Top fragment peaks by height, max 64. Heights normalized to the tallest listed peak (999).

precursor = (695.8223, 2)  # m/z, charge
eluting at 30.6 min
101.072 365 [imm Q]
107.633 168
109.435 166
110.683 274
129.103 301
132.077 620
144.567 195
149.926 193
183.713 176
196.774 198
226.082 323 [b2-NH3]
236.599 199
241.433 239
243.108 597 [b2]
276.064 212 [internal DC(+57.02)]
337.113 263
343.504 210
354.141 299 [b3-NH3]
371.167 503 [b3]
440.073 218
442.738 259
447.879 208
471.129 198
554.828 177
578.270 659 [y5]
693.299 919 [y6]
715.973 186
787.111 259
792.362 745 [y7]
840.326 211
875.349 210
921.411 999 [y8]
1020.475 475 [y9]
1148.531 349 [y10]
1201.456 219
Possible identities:
1. NQQVEVDC(+57.02)SVGR (prob. 99%)
Modified residues: carbamidomethylation on C8; Monoisotopic mass: 1389.6307 Da; Mass error: -0.5 ppm; Cleavages seen: 6 of 11; Species: Dicentrarchus labrax

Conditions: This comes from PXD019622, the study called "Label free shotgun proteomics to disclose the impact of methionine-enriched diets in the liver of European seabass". Species of origin: Dicentrarchus labrax. Liver protein extracted in urea/thiourea/CHAPS, 2-D cleanup, SP3 preparation, Trypsin/LysC digestion; nanoLC on 50 cm C18 EASY-Spray column coupled to Q Exactive, positive DDA top-10 HCD; TOP3 precursor-intensity label-free quantification. Sample conditions: material: liver; time: 85 days of feeding. Proteolytic enzyme: trypsin. Data were collected on Q Exactive.